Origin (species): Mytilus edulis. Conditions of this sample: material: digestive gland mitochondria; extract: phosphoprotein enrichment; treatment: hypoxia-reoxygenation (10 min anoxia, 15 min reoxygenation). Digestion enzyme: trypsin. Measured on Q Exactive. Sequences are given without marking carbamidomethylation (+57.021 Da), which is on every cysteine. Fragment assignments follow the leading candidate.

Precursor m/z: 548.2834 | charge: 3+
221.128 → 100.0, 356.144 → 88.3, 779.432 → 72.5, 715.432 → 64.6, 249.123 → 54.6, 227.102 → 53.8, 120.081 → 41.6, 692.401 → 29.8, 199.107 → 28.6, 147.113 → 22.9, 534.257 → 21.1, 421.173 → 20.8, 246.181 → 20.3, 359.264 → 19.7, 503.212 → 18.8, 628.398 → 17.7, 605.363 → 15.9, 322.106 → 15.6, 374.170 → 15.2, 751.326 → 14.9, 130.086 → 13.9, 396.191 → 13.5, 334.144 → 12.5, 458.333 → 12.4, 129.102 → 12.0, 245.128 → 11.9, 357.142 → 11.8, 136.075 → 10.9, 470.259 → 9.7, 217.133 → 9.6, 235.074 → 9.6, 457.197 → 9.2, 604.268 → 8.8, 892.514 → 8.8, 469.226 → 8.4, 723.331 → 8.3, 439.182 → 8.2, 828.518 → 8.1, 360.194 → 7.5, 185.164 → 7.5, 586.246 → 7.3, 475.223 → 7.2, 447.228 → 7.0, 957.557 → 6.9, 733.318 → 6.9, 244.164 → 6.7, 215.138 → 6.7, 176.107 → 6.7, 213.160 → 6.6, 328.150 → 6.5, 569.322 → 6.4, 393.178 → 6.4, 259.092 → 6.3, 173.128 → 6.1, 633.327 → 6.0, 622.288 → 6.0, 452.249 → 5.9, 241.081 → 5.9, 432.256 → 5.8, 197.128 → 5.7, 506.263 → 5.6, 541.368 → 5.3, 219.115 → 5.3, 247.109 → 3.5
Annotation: 147.113: y1+ | 246.181: y2+ | 359.264: y3+ | 458.333: y4+ | 605.363: y5+ | 692.401: y6+ | 779.432: y7+ | 892.514: y8+ | 249.123: b2+ | 396.191: b3+ | 622.288: b5+ | 751.326: b6+ | 129.102: y1-H2O+ | 130.086: y1-NH3+ | 541.368: y5-CH4SO+ | 628.398: y6-CH4SO+ | 715.432: y7-CH4SO+ | 828.518: y8-CH4SO+ | 957.557: y9-CH4SO+ | 733.318: b6-H2O+ | 221.128: a2+ | 723.331: a6+ | 185.164: VL-CO internal | 199.107: PE-CO internal | 213.160: VL internal | 217.133: FP-CO internal | 219.115: M[Oxidation]V-CO internal | 227.102: PE internal | 235.074: SM[Oxidation] internal | 241.081: EE-H2O internal | 245.128: FP internal | 247.109: M[Oxidation]V internal | 259.092: EE internal | 322.106: SSM[Oxidation] internal | 334.144: SM[Oxidation]V internal | 356.144: PEE internal | 360.194: M[Oxidation]VL internal | 374.170: FPE internal | 421.173: SSM[Oxidation]V internal | 447.228: SM[Oxidation]VL internal | 469.226: PEEI internal | 503.212: FPEE internal | 120.081: immonium F
Rank 1: TFFPEEISSM[Oxidation]VLVK - 99%
Formula: C76H119N15O23S
Mass error: -2.4 ppm
Share of listed intensity explained: 84%
Bond coverage: 11 of 13
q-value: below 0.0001
Neutral mass: 1641.828 Da